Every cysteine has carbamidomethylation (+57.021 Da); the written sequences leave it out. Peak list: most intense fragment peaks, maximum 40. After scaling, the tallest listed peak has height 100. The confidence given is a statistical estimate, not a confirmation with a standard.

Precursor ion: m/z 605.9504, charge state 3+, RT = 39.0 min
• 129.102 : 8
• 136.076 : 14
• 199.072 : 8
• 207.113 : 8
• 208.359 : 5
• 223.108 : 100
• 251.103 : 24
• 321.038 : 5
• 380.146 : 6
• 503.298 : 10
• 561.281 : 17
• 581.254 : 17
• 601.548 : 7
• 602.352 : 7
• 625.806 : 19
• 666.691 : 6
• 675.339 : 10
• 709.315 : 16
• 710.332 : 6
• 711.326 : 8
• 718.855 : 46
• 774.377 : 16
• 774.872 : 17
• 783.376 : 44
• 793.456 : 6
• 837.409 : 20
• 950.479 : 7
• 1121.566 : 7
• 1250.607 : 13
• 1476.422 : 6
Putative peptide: SYESVEGNIKQGMSMR
Assignment confidence: very high
Chemical formula: C74H122N22O27S2; Calculated mass: 1814.8291 Da; Precursor mass error: +0.1 ppm; Matched intensity: 80%; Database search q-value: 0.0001; Neutral mass: 1814.829 Da
Ions assigned:
136.076	imm Y
223.108	a2
251.103	b2
380.146	b3
561.281	y10++
581.254	y5
625.806	y11++
675.339	y12++
709.315	y6
718.855	y13++
774.377	y14-H2O++
774.872	y14-H2O++ M+1
783.376	y14++
837.409	y7
1121.566	y10
1250.607	y11

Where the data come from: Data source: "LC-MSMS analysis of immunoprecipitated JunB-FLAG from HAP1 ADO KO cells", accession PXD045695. Species sampled: Homo sapiens. Conditions of this sample: strain: HAP1; material: cells; genotype: ADO knockout, transfected with JUNB-FLAG plasmid; health: chronic myelogenous leukemia derived cell line; treatment: non-targeting control siRNA; dose: 25 nM siRNA; medium: IMDM; extract: JUNB-FLAG immunoprecipitation (Flag-Trap), Arg-C digest. Recorded with HCD fragmentation (instrument: Orbitrap Eclipse).